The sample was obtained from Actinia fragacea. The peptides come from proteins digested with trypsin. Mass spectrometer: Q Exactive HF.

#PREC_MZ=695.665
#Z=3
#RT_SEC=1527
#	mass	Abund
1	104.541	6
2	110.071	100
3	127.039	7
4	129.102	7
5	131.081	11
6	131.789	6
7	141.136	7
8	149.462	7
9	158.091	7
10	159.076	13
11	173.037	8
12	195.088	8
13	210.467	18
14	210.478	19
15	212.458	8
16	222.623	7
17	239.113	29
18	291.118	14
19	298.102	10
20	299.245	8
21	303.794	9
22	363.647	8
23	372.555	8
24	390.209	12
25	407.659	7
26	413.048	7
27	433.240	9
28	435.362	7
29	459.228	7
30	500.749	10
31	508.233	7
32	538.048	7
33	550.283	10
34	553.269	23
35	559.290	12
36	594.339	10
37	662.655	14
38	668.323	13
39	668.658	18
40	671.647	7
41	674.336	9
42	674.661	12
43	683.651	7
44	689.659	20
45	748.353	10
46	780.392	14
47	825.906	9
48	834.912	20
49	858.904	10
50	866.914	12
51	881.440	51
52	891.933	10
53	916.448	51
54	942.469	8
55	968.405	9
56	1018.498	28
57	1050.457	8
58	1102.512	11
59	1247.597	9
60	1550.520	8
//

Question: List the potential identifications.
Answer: HTNPEM[Oxidation]LEVHTQVYGTGR 90%; alternatively HTNP[Oxidation]EMLEVHTQVYGTGR 10%
The site of the modification is ambiguous.

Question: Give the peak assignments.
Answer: 110.071 (imm H), 881.440 (y8), 239.113 (b2), 1018.498 (y9), 553.269 (y5), 834.912 (y15-CH4SO^2), 689.659 (precursor-H2O^3), 780.392 (y7), 159.076 (int GT), 390.209 (y4), 866.914 (y15^2), 559.290 (y10^2), 131.081 (int GT-CO), 550.283 (y10-H2O^2), 500.749 (y9-H2O^2), 968.405 (b8), 1050.457 (b9-NH3), 363.647 (b6^2), 158.091 (y1-NH3)

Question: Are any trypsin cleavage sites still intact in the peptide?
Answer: None were missed.